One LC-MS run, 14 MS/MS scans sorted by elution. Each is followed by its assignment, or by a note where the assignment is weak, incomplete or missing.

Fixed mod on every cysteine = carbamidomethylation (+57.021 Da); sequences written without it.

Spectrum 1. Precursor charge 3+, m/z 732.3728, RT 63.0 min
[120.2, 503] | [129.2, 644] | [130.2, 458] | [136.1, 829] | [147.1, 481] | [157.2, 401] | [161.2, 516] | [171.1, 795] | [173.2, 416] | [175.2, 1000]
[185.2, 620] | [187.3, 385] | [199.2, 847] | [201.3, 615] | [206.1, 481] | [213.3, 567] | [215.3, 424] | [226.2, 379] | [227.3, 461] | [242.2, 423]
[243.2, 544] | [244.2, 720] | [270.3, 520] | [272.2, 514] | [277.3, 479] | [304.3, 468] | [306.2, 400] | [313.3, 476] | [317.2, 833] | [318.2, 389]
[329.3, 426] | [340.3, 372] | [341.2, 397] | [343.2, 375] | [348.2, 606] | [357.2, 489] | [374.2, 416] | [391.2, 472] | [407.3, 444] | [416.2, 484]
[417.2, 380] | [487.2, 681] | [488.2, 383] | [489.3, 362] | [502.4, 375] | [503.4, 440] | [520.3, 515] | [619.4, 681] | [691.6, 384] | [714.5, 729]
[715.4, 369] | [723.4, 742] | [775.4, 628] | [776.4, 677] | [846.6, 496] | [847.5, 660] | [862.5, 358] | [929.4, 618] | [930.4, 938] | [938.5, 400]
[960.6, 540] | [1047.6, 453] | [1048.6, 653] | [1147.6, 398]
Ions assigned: no ion series assigned
Rank 1: not identified

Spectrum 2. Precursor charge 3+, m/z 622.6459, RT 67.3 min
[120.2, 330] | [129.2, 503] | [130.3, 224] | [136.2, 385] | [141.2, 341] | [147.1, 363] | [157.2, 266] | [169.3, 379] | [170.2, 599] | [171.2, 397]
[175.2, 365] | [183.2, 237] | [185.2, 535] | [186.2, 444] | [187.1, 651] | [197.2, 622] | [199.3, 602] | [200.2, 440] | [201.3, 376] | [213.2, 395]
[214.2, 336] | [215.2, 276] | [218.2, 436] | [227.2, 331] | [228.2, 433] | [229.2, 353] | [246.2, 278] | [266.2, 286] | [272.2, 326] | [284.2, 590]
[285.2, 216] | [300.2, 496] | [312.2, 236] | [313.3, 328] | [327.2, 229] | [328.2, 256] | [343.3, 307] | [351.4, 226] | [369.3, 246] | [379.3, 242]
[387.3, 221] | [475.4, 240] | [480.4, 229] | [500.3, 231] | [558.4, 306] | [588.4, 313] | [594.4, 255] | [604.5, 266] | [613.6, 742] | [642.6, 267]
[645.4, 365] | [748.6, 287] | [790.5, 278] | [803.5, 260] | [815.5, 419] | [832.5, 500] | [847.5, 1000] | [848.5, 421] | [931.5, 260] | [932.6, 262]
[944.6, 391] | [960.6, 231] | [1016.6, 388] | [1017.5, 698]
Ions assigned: no ion series assigned
Rank 1: no confident match

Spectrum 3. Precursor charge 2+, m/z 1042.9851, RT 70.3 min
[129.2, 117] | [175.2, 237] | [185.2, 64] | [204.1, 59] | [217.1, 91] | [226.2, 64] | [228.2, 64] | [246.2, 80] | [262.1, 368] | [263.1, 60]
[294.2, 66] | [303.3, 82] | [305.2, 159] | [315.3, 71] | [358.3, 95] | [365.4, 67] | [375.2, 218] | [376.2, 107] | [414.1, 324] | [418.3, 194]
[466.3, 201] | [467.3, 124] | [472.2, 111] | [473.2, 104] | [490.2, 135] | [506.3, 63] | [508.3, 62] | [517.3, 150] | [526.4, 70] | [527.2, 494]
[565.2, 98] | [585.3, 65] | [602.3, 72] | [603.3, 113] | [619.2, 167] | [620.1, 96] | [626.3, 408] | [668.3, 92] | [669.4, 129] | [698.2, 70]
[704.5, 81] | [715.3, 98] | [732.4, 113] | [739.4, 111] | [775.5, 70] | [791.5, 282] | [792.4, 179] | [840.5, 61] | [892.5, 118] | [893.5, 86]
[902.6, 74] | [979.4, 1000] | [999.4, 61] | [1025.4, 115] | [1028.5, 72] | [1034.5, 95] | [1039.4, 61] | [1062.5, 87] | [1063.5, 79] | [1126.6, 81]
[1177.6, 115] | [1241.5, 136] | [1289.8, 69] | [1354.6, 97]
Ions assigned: 175.2 (y1 +R); 303.3 (y2 +Q); 466.3 (y3 +Y); 565.2 (y4 +V); 791.5 (y6 +PE); 892.5 (y7 +T); 1039.4 (y8 +M[Oxidation]); 1126.6 (y9 +S); 262.1 (b2 +M[Oxidation]N); 375.2 (b3 +L); 490.2 (b4 +D); 619.2 (b5 +E); 732.4 (b6 +I); 668.3 (y11-H2O(2+)); 358.3 (b3-NH3); 472.2 (b4-H2O); 602.3 (b5-NH3); 715.3 (b6-NH3); 1028.5 (b9-H2O); 792.4 (y6 iso1); 893.5 (y7 iso1)
Rank 1: M[Oxidation]NLDEIINSM[Oxidation]TPEVYQR
Match confidence: 0.99
Modified residues: oxidation on M1 and oxidation on M10 | Calculated mass: 2083.9554 Da | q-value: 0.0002

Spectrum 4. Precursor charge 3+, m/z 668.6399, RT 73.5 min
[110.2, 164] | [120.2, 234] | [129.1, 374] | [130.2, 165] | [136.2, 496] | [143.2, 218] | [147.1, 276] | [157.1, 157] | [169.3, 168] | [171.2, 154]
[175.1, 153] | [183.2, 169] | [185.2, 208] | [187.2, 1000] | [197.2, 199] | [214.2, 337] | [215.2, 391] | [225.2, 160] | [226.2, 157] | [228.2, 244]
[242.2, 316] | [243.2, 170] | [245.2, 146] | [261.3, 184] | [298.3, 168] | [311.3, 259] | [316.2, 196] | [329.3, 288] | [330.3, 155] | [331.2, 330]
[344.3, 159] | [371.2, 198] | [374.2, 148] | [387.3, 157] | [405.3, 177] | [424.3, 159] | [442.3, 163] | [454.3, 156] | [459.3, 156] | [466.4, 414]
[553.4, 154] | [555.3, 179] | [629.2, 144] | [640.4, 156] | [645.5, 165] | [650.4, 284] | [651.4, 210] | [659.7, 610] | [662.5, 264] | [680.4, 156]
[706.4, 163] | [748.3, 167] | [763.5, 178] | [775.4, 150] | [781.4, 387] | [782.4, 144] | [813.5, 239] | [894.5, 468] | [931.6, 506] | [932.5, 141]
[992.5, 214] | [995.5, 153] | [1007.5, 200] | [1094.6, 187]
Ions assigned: no ion series assigned
Rank 1: no peptide assigned

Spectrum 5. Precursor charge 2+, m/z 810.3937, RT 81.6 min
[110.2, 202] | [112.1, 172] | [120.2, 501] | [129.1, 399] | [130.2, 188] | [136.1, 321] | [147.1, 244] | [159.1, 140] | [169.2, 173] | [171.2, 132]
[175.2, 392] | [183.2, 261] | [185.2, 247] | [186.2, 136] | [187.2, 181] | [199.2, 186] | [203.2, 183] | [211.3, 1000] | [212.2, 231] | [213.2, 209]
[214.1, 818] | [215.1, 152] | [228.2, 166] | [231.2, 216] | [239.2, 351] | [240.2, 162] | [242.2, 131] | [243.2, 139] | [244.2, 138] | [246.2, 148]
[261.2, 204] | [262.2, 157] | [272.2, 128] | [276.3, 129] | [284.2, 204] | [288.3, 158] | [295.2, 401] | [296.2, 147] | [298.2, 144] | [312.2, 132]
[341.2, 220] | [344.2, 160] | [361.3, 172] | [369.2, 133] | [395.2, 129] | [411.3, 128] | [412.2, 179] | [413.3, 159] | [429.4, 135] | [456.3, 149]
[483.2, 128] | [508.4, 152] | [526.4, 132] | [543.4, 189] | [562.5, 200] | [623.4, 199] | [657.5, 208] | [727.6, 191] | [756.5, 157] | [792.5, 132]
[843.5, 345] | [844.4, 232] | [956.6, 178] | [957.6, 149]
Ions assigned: 147.1 (y1 +K); 361.3 (y3 +TI); 508.4 (y4 +F); 295.2 (b2 +FM[Oxidation]); 129.1 (y1-H2O); 242.2 (y2-H2O); 243.2 (y2-NH3); 344.2 (y3-NH3)
Rank 1: FM[Oxidation]LDTNTCIFTIK
Match confidence: 0.90
Modified residues: oxidation on M2 | Calculated mass: 1618.7735 Da | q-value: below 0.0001

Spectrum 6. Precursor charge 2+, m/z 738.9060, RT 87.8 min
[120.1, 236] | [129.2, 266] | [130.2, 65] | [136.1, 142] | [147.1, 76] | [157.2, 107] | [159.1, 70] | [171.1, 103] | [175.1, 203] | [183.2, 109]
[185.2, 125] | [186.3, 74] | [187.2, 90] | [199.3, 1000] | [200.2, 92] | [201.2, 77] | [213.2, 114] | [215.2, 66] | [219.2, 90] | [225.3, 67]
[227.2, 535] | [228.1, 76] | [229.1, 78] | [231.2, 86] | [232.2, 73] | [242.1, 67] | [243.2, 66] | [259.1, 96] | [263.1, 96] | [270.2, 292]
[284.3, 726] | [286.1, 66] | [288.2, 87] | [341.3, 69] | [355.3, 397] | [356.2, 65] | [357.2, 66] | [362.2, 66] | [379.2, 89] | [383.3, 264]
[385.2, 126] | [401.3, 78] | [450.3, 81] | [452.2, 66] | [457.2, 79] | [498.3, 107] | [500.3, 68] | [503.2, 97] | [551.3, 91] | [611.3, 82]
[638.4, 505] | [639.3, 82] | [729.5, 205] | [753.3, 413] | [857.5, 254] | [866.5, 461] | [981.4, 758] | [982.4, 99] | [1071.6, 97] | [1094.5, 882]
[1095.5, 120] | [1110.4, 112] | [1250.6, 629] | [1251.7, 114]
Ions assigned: 175.1 (y1 +R); 379.2 (y3 +FG); 450.3 (y4 +A); 551.3 (y5 +T); 638.4 (y6 +S); 753.3 (y7 +D); 866.5 (y8 +I); 981.4 (y9 +D); 1094.5 (y10 +L); 1250.6 (y12 +GV); 227.2 (b2 +II); 284.3 (b3 +G); 383.3 (b4 +V); 611.3 (b6 +LD); 157.2 (y1-H2O); 215.2 (y2-NH3); 362.2 (y3-NH3); 199.3 (a2); 355.3 (a4); 120.1 (imm. F); 639.3 (y6 iso1); 982.4 (y9 iso1); 1095.5 (y10 iso1); 1251.7 (y12 iso1)
Rank 1: IIGVLDIDSTAFGR
Match confidence: 0.99
Modified residues: none | Calculated mass: 1475.7984 Da | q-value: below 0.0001

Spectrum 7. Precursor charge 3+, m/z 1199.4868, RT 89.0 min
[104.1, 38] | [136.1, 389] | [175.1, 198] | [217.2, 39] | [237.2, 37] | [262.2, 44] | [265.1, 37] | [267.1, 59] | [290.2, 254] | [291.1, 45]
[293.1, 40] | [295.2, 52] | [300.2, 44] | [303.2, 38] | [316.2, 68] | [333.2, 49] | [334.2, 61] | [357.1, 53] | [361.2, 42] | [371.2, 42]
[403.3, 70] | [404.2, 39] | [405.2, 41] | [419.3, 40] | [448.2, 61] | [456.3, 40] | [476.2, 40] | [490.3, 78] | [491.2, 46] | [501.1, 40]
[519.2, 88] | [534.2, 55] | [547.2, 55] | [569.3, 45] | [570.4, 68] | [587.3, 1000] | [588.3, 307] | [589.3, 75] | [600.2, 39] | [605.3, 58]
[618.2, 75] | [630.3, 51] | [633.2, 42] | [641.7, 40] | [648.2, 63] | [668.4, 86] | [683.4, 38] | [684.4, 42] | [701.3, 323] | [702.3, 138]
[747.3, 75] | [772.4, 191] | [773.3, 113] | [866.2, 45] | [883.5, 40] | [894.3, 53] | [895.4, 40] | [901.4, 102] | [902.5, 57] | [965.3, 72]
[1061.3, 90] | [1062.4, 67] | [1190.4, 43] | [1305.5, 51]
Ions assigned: 175.1 (y1 +R); 290.2 (y2 +D); 403.3 (y3 +I); 490.3 (y4 +S); 587.3 (y5 +P); 701.3 (y6 +N); 772.4 (y7 +A); 901.4 (y8 +E); 1061.3 (y9 +C); 1305.5 (y11 +DE); 316.2 (b3 +VDT); 476.2 (b4 +C); 547.2 (b5 +A); 618.2 (b6 +A); 747.3 (b7 +E); 894.3 (b8 +F); 965.3 (b9 +A); 569.3 (y5-H2O); 570.4 (y5-NH3); 683.4 (y6-H2O); 684.4 (y6-NH3); 883.5 (y8-H2O); 600.2 (b6-H2O); 668.4 (b13-H2O(2+)); 519.2 (a5); 104.1 (imm. M); 136.1 (imm. Y); 588.3 (y5 iso1); 702.3 (y6 iso1); 773.3 (y7 iso1); 902.5 (y8 iso1); 1062.4 (y9 iso1)
Rank 1: VDTCAAEFATDTAYMYSTYEDECEANPSIDR isolated at M+1
Match confidence: 0.80
Alternatives: VDTCAAEFATDTAYMYSTYEDECEANPSVER isolated at M+1 (prob. 0.05)

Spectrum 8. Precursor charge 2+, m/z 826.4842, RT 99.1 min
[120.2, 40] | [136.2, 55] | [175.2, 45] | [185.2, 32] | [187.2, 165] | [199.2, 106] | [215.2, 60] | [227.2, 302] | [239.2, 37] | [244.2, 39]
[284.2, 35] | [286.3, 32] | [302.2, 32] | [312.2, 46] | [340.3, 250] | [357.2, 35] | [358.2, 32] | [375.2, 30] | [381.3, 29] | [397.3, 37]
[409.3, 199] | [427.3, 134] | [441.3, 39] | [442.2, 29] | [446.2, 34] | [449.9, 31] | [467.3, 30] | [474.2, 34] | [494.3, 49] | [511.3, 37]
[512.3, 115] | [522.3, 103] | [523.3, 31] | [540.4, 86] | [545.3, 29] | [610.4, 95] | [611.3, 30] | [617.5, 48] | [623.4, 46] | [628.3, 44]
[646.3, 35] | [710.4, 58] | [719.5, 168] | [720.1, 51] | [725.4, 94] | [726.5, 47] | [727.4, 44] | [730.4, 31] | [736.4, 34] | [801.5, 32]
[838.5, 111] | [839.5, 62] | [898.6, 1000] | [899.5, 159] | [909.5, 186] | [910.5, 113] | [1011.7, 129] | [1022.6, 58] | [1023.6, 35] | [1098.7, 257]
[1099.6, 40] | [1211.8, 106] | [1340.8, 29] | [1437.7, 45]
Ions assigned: 175.2 (y1 +R); 617.5 (y5); 730.4 (y6 +L); 801.5 (y7 +A); 898.6 (y8 +P); 449.9 (y8(2+)); 1011.7 (y9 +L); 1098.7 (y10 +S); 1211.8 (y11 +L); 1340.8 (y12 +E); 719.5 (y13(2+) +P); 215.2 (b2 +TL); 312.2 (b3 +P); 441.3 (b4 +E); 623.4 (b6-H2O); 736.4 (b7-H2O); 187.2 (a2); 284.2 (a3); 899.5 (y8 iso1); 1099.6 (y10 iso1)
Rank 1: TLPELSLPALTEIVR
Match confidence: 0.99
Modified residues: none | Calculated mass: 1650.9556 Da | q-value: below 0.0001

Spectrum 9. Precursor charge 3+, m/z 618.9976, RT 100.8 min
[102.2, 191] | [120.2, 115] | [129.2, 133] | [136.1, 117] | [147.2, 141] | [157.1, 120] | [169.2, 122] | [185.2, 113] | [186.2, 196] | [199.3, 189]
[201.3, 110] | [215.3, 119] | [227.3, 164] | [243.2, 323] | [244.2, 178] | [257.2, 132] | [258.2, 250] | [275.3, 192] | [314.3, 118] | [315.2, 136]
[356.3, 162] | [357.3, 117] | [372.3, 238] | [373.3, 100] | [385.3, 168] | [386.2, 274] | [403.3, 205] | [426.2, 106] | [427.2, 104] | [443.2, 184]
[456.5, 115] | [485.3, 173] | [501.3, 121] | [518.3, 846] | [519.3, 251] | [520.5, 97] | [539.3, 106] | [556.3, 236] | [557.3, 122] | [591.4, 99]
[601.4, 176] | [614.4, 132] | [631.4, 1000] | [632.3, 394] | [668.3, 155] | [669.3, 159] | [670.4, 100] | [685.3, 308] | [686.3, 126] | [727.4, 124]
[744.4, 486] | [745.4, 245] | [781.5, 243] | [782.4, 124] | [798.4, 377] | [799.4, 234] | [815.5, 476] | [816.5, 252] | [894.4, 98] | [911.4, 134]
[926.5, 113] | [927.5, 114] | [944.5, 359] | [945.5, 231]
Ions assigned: 147.2 (y1 +K); 275.3 (y2 +Q); 403.3 (y3 +Q); 518.3 (y4 +D); 631.4 (y5 +L); 744.4 (y6 +L); 815.5 (y7 +A); 944.5 (y8 +E); 186.2 (b2 +AN); 315.2 (b3 +E); 443.2 (b4 +Q); 556.3 (b5 +I); 685.3 (b6 +E); 798.4 (b7 +L); 911.4 (b8 +L); 456.5 (b8(2+)); 669.3 (b12(2+)); 257.2 (y2-H2O); 258.2 (y2-NH3); 385.3 (y3-H2O); 386.2 (y3-NH3); 501.3 (y4-NH3); 614.4 (y5-NH3); 426.2 (b4-NH3); 539.3 (b5-NH3); 781.5 (b7-NH3); 519.3 (y4 iso1); 632.3 (y5 iso1); 686.3 (b6 iso1); 745.4 (y6 iso1); 782.4 (b7-NH3 iso1); 799.4 (b7 iso1); 816.5 (y7 iso1); 945.5 (y8 iso1)
Rank 1: ANEQIELLEALLDQQK
Match confidence: 0.99
Modified residues: none | Calculated mass: 1853.9735 Da | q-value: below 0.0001

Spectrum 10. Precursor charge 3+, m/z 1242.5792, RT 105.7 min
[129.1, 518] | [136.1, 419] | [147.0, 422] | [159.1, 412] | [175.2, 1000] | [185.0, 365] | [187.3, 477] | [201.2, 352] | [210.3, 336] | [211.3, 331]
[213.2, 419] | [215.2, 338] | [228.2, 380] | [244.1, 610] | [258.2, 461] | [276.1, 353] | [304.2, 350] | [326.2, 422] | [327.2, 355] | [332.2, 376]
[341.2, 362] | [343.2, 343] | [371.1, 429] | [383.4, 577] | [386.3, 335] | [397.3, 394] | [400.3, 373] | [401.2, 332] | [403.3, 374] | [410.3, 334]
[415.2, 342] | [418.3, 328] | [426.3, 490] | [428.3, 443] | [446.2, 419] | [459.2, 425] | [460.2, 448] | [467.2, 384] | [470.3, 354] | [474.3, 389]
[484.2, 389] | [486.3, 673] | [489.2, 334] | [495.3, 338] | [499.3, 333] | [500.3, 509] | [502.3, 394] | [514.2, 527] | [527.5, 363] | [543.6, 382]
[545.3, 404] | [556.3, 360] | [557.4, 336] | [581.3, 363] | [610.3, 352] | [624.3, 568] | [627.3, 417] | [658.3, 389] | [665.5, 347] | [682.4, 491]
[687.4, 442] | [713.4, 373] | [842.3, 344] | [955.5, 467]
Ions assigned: no ion series assigned
Rank 1: none found

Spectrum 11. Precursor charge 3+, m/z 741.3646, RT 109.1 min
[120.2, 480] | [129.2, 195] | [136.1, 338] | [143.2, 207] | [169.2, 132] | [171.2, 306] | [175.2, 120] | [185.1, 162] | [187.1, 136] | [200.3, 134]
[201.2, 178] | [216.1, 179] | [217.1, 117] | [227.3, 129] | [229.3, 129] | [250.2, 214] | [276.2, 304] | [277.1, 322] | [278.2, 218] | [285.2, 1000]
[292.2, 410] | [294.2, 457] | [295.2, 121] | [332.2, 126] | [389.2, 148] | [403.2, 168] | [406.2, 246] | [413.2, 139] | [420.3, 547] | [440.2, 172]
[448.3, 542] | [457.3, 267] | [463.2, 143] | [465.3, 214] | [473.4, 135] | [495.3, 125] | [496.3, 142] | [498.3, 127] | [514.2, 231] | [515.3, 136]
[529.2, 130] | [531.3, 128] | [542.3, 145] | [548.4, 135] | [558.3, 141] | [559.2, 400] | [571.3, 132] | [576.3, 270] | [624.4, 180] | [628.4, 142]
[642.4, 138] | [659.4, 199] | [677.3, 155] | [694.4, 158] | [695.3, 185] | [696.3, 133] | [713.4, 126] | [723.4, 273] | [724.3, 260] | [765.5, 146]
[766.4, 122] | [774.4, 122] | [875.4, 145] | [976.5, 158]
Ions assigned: no ion series assigned
Rank 1: not identified

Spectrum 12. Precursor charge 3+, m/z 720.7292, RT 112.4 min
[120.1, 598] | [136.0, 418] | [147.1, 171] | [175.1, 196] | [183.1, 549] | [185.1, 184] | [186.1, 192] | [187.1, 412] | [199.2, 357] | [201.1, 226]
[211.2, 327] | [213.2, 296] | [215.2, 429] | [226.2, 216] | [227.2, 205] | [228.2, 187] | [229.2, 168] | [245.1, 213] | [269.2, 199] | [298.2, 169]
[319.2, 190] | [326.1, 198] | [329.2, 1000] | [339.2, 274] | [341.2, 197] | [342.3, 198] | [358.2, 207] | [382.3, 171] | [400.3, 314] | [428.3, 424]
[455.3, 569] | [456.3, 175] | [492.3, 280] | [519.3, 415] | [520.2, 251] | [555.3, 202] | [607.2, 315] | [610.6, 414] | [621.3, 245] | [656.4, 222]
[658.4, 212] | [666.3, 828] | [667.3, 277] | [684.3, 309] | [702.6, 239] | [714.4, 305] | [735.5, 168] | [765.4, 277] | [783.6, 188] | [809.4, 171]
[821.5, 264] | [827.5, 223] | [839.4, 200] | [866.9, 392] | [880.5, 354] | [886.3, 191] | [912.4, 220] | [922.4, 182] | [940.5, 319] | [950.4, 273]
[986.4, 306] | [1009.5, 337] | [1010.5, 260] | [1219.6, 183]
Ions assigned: 147.1 (y1 +K); 666.3 (y6); 950.4 (y8 +FH); 1219.6 (y11 +AVV); 610.6 (y11(2+)); 341.2 (b3 +LLN); 922.4 (b16(2+)); 186.1 (y2-H2O); 428.3 (y4-H2O); 199.2 (a2); 120.1 (imm. F); 136.0 (imm. Y); 667.3 (y6 iso1)
Rank 1: LLNIPM[Oxidation]SRAVVFHGYKNGK
Match confidence: 0.90
Modified residues: oxidation on M6 | Calculated mass: 2159.1674 Da | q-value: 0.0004

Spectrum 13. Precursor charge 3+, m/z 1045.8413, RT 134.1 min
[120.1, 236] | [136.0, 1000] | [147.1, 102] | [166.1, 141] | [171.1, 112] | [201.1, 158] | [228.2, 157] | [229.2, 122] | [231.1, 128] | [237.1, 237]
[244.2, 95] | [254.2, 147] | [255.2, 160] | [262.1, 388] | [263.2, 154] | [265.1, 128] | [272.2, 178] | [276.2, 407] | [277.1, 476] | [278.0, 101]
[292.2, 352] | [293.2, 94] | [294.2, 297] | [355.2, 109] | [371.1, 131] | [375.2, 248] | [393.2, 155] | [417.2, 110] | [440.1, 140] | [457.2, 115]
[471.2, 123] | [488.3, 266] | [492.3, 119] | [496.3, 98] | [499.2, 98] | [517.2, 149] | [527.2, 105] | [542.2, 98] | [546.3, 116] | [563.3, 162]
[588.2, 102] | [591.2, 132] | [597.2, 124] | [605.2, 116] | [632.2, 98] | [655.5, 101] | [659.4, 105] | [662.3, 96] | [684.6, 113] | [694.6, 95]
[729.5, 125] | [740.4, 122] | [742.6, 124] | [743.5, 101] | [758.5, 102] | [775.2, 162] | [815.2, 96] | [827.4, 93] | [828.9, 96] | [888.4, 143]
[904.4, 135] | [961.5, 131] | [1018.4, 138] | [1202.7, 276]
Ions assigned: no ion series assigned
Rank 1: none found

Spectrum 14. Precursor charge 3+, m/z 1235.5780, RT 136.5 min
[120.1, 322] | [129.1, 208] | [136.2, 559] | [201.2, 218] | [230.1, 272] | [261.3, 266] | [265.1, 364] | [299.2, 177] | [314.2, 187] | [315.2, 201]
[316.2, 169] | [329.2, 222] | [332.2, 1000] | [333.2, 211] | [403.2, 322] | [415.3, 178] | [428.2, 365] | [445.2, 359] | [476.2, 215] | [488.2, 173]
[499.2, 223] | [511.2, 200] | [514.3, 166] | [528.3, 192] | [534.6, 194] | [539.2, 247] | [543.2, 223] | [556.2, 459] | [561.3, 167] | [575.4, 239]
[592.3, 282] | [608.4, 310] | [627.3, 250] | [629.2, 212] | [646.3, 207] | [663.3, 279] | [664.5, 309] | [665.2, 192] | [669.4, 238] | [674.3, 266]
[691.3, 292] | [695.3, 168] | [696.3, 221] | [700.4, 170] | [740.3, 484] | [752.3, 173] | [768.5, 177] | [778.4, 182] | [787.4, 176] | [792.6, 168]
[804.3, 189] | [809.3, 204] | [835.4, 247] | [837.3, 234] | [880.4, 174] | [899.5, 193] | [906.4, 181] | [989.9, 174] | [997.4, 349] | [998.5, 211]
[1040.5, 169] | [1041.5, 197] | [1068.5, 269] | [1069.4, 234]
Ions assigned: 265.1 (y2 +M[Oxidation]V); 428.2 (y3 +Y); 575.4 (y4 +M[Oxidation]); 627.3 (y11(2+)); 299.2 (b4); 556.2 (b6 +QE); 669.4 (b7 +I); 740.3 (b8 +A); 997.4 (b11 +SAV); 1068.5 (b12 +A); 608.4 (b13(2+) +F); 539.2 (b6-NH3); 809.3 (b9-H2O); 880.4 (b10-H2O); 120.1 (imm. F); 136.2 (imm. Y); 998.5 (b11 iso1)
Rank 1: LGGAQEIASAVAFLASDEASYITGETLHVNGGM[Oxidation]YM[Oxidation]V
Match confidence: 0.90
Modified residues: oxidation on M33 and oxidation on M35 | Calculated mass: 3703.7386 Da | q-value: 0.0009

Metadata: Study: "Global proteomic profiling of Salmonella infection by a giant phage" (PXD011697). Experimental condition: organism: Salmonella enterica serovar Typhimurium; material: cells; medium: M9CA medium with glucose. Digestion: trypsin. Instrument for these spectra: Orbitrap Fusion Lumos. MS2 resolution: low (0.5 m/z tolerance).